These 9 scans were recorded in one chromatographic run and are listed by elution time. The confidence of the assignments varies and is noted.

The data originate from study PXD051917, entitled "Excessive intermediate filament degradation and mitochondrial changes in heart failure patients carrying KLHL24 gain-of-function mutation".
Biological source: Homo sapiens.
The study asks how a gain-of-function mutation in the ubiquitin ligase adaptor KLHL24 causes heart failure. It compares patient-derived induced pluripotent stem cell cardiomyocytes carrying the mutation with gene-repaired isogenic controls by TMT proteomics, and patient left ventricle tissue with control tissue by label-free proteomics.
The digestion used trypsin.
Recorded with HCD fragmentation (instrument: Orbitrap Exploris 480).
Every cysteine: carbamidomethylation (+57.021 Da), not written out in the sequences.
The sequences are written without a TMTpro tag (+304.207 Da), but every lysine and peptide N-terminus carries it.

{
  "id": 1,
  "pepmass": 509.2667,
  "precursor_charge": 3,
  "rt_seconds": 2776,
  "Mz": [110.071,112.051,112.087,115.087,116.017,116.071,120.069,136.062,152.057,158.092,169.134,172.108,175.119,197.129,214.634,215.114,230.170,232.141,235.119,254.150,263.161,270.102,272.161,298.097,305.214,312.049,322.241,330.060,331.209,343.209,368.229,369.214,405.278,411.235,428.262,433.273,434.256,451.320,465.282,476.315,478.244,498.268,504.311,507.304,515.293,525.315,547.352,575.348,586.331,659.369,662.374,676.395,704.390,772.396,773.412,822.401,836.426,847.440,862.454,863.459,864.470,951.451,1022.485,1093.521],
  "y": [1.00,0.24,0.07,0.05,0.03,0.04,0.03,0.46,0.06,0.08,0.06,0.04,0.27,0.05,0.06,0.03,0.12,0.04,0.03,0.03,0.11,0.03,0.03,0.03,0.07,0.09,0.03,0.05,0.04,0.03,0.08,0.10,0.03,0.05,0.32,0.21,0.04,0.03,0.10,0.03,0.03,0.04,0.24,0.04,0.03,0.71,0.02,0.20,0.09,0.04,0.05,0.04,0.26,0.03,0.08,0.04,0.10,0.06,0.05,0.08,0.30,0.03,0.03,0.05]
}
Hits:
1. QAAECHPPVGR	0.99
Modifications: only the fixed ones
Elemental formula: C58[13C]7H105N19[15N]2O19S
Error: -0.6 ppm
Bond coverage: 10 of 10
Marked peaks:
- imm H, 110.071
- imm R-NH3, 112.087
- y1-NH3, 158.092
- int(PV-CO), 169.134
- y1, 175.119
- int(PV), 197.129
- y4++, 214.634
- y2-NH3, 215.114
- y2, 232.141
- int(HP), 235.119
- int(PVG), 254.150
- y5++, 263.161
- int(CH-CO), 270.102
- int(CH), 298.097
- cleaved tag, 305.214
- y3, 331.209
- a1, 405.278
- y4-NH3, 411.235
- y4, 428.262
- b1, 433.273
- a2, 476.315
- b2, 504.311
- y5, 525.315
- a3, 547.352
- b3, 575.348
- y6, 662.374
- a4, 676.395
- b4, 704.390
- y7, 822.401
- y8, 951.451
- y9, 1022.485
- y10, 1093.521

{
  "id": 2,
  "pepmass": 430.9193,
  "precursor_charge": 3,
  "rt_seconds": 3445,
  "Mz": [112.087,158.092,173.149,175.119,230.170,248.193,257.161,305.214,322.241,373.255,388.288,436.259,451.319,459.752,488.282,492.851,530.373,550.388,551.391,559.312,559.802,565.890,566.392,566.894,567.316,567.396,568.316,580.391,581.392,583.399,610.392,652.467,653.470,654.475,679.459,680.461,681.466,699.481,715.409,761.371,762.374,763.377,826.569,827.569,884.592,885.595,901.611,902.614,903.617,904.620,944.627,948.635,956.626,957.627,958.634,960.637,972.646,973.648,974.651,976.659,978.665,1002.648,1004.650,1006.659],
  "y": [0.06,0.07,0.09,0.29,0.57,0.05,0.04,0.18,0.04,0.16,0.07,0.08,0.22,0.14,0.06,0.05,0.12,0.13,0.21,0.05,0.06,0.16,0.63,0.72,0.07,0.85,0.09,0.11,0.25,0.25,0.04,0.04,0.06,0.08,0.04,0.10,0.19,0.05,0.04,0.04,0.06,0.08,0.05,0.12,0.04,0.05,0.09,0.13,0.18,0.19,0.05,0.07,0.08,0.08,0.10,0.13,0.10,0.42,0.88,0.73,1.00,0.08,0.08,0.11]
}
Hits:
1. DRNLDVVR	0.90
Modifications: only the fixed ones
Elemental formula: C48[13C]7H96N16[15N]2O17
Error: -1.2 ppm
Bond coverage: 5 of 7
Marked peaks:
- imm R-NH3, 112.087
- y1-NH3, 158.092
- y1, 175.119
- y2-NH3, 257.161
- cleaved tag, 305.214
- y3, 373.255
- y7++, 436.259
- b5++, 459.752
- y4, 488.282
- b2-NH3, 559.312
- y6, 715.409

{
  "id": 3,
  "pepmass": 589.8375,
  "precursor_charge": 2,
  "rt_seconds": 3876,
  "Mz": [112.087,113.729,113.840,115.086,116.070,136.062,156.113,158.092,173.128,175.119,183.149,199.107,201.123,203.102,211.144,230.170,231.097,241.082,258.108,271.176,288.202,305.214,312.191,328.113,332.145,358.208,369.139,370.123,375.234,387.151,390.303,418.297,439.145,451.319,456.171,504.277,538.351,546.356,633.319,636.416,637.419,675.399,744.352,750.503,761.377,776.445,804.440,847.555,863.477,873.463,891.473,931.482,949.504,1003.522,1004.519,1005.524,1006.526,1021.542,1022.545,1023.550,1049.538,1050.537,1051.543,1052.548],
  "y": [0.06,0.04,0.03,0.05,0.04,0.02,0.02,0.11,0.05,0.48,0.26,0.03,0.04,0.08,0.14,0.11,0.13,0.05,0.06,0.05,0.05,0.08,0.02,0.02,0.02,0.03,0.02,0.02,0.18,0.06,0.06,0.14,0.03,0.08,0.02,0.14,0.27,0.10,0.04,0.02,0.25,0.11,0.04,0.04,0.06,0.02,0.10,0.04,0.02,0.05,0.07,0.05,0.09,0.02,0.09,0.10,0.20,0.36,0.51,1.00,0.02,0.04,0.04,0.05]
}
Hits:
1. IQEESLR	0.55
2. LQEESLR	0.40
The sequence fits with Ile and with Leu.
Marked peaks, assuming the first:
- imm R-NH3, 112.087
- y1-NH3, 158.092
- y1, 175.119
- y2-NH3, 271.176
- y2, 288.202
- cleaved tag, 305.214
- y3-NH3, 358.208
- int(QEE-H2O), 369.139
- y3, 375.234
- int(QEE), 387.151
- a1, 390.303
- b1, 418.297
- y4, 504.277
- b2, 546.356
- y5, 633.319
- b3, 675.399
- y6-NH3, 744.352
- y6, 761.377
- a4, 776.445
- b4, 804.440
- a5, 863.477
- b5-H2O, 873.463
- b5, 891.473

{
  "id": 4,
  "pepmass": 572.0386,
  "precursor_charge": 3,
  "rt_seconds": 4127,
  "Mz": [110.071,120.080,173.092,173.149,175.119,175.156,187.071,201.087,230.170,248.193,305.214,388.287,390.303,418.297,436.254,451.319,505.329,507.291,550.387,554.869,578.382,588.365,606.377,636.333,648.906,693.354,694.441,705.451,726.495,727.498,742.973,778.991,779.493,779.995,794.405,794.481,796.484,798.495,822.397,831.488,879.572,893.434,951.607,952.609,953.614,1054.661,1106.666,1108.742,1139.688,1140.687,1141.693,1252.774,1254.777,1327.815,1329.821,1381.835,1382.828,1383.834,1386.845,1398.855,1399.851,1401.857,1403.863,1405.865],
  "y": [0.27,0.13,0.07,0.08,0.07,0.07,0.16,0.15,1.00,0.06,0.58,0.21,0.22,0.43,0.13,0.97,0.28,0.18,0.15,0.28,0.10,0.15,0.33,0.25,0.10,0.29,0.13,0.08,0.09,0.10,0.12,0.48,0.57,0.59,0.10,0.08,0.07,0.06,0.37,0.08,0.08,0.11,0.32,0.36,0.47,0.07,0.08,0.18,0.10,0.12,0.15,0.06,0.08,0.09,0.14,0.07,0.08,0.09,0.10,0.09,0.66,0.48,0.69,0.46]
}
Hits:
1. LSTPQKK	0.99
Modifications: only the fixed ones
Elemental formula: C59[13C]21H139N13[15N]6O20
Error: -1.8 ppm
Bond coverage: 5 of 6
Marked peaks:
- cleaved tag, 305.214
- a1, 390.303
- b1, 418.297
- y1, 451.319
- b2, 505.329
- y4++, 554.869
- a3, 578.382
- b3-H2O, 588.365
- b3, 606.377
- y6++, 648.906
- b5, 831.488
Probable co-eluting peptide: MAEGEAEGSVK [z=3] - b2 507.291, y2 550.387, b3 636.333, b4 693.354, y4 694.441, b5 822.397, b6 893.434

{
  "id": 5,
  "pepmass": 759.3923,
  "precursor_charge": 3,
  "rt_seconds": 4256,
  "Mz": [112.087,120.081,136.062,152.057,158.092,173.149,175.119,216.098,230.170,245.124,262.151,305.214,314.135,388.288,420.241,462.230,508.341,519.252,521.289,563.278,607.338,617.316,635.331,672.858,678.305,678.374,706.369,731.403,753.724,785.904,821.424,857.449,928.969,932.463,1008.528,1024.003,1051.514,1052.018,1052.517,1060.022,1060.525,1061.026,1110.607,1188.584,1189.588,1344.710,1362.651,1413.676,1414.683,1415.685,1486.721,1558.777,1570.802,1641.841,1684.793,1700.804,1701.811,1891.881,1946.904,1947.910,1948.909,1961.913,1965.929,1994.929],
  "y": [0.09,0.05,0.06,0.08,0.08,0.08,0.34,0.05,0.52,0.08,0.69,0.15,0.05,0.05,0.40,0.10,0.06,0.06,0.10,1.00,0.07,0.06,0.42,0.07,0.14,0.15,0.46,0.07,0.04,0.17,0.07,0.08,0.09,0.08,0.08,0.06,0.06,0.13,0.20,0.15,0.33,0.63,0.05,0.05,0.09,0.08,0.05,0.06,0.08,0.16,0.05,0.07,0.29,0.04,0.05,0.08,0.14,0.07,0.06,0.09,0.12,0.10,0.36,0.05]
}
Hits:
1. DTNAPESFKDTAESR	0.99
Modifications: only the fixed ones
Elemental formula: C84[13C]14H156N22[15N]4O35
Error: -1.2 ppm
Bond coverage: 11 of 14
Marked peaks:
- imm R-NH3, 112.087
- imm F, 120.081
- y1-NH3, 158.092
- y1, 175.119
- int(TN), 216.098
- y2-NH3, 245.124
- y2, 262.151
- cleaved tag, 305.214
- int(PES), 314.135
- b1, 420.241
- y4, 462.230
- b2, 521.289
- y5, 563.278
- a3, 607.338
- b3-H2O, 617.316
- b3, 635.331
- y9++, 672.858
- y6, 678.305
- a4, 678.374
- b4, 706.369
- precursor-NH3+++, 753.724
- y11++, 785.904
- y12++, 821.424
- b10++, 857.449
- y14++, 928.969
- b6, 932.463
- int(PESFKD), 1008.528
- y7, 1110.607
- y9, 1344.710
- y11, 1570.802
- y12, 1641.841

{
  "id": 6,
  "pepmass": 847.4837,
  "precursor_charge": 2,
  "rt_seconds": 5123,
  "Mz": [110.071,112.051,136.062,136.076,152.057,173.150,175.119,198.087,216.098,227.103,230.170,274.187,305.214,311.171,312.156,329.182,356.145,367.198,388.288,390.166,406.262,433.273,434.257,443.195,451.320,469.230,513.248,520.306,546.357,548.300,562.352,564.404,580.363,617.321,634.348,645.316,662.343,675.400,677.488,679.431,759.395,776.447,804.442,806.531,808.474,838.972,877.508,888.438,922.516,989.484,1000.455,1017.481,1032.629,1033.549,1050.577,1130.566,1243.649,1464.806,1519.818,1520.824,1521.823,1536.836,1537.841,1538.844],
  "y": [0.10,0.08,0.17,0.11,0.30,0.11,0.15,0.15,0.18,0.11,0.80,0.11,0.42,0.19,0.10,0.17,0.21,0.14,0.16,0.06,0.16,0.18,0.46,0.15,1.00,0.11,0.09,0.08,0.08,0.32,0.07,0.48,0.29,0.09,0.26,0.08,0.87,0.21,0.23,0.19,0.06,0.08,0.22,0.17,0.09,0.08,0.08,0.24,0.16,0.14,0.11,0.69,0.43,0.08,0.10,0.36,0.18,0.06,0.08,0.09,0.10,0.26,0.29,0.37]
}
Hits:
1. ENNPEEILK	0.99
Modifications: only the fixed ones
Elemental formula: C62[13C]14H126N14[15N]4O24
Error: -0.9 ppm
Bond coverage: 8 of 8
Marked peaks:
- int(PE), 227.103
- cleaved tag, 305.214
- int(PEE), 356.145
- a1, 406.262
- b1, 434.257
- y1, 451.320
- int(PEEI), 469.230
- a2, 520.306
- b2, 548.300
- y2, 564.404
- a3, 634.348
- b3-NH3, 645.316
- b3, 662.343
- y3, 677.488
- b4, 759.395
- y4, 806.531
- precursor-NH3++, 838.972
- b5, 888.438
- a6, 989.484
- b6-NH3, 1000.455
- b6, 1017.481
- y6, 1032.629
- b7, 1130.566
- b8, 1243.649

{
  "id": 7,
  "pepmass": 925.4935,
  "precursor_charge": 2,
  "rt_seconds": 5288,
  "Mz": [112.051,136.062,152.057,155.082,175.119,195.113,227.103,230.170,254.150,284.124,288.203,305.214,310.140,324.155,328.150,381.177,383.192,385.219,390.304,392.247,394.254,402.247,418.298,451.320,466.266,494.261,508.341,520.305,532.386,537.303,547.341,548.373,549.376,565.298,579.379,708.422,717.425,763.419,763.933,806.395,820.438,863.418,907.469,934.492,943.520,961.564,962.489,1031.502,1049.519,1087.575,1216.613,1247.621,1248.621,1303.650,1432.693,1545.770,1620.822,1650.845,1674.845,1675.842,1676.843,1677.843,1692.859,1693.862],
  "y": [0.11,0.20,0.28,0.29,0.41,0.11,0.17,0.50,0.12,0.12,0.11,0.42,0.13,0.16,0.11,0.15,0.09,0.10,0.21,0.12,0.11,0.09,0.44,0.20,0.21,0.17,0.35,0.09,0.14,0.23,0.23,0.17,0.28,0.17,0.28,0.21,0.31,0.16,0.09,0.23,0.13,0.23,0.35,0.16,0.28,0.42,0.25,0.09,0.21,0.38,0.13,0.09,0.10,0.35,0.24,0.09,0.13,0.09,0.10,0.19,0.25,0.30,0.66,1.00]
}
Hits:
1. LESEGSPETLTNLR	0.99
Modifications: only the fixed ones
Elemental formula: C72[13C]7H133N19[15N]2O29
Error: -1.6 ppm
Bond coverage: 10 of 13
Marked peaks:
- y1, 175.119
- y2, 288.203
- cleaved tag, 305.214
- int(PET-H2O), 310.140
- int(PET), 328.150
- y3-NH3, 385.219
- a1, 390.304
- y3, 402.247
- b1, 418.298
- b2, 547.341
- y6, 717.425
- b4, 763.419
- b5, 820.438
- b6, 907.469
- y8, 943.520
- y10, 1087.575
- y11, 1216.613
- y12, 1303.650
- y13, 1432.693
- b12-NH3, 1545.770
Probable co-eluting peptide: SQGGGDGVSPTPPEGLAPGVEAGK [z=3] - y1 451.320, y2 508.341, b2 520.305, y3 579.379, y4 708.422, b6 806.395, b7 863.418, y7 961.564, b8 962.489, b9 1049.519, b11 1247.621

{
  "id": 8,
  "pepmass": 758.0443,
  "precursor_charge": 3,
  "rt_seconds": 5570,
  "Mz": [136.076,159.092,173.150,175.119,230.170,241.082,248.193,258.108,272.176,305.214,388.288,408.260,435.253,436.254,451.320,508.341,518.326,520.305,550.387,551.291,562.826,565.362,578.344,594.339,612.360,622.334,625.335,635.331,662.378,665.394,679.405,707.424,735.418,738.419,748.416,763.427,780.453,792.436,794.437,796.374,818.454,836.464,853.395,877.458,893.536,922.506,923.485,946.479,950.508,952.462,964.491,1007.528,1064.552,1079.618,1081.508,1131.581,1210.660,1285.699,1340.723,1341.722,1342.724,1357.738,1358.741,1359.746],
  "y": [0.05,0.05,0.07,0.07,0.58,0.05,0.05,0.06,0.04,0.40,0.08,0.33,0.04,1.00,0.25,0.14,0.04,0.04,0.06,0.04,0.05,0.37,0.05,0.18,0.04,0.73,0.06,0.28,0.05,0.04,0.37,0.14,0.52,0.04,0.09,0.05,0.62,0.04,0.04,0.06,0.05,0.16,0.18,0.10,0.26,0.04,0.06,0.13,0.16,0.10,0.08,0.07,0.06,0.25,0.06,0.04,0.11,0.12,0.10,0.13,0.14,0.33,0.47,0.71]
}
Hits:
1. SQDLESVQEVGGSYWQR	0.90
Modifications: only the fixed ones
Elemental formula: C92[13C]7H151N25[15N]2O34
Error: +0.8 ppm
Bond coverage: 10 of 16
Marked peaks:
- imm Y, 136.076
- imm W, 159.092
- y1, 175.119
- cleaved tag, 305.214
- b2, 520.305
- b3, 635.331
- b4, 748.416
- y6, 796.374
- y7, 853.395
- b5, 877.458
- b6-H2O, 946.479
- y8, 952.462
- b6, 964.491
- y9, 1081.508
Probable co-eluting peptide: MWITNGGK [z=2] - y1 451.320, y2 508.341, y3 565.362, b2 622.334, y4 679.405, b3 735.418, y5 780.453, b4 836.464, y6 893.536, b5 950.508, b6 1007.528, b7 1064.552, y7 1079.618

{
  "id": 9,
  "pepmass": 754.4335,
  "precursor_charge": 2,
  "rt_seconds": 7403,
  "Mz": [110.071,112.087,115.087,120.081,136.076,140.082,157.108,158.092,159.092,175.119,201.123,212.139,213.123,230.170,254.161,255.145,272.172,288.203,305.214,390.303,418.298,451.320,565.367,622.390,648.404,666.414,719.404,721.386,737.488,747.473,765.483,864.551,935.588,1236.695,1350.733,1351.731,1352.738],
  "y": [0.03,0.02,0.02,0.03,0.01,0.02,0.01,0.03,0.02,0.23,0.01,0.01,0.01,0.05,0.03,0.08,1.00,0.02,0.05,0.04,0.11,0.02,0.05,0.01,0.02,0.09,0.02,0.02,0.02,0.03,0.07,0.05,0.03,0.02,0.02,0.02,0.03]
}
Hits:
1. LFTVVAWDPR	0.99
Modifications: only the fixed ones
Elemental formula: C66[13C]7H111N15[15N]2O17
Error: +0.3 ppm
Bond coverage: 8 of 9
Marked peaks:
- imm R-NH3, 112.087
- imm F, 120.081
- y1-H2O, 157.108
- y1-NH3, 158.092
- imm W, 159.092
- y1, 175.119
- int(TV), 201.123
- y2-H2O, 254.161
- y2-NH3, 255.145
- y2, 272.172
- cleaved tag, 305.214
- a1, 390.303
- b1, 418.298
- b2, 565.367
- b3-H2O, 648.404
- b3, 666.414
- a4, 737.488
- b4-H2O, 747.473
- b4, 765.483
- b5, 864.551
- b6, 935.588
- b8, 1236.695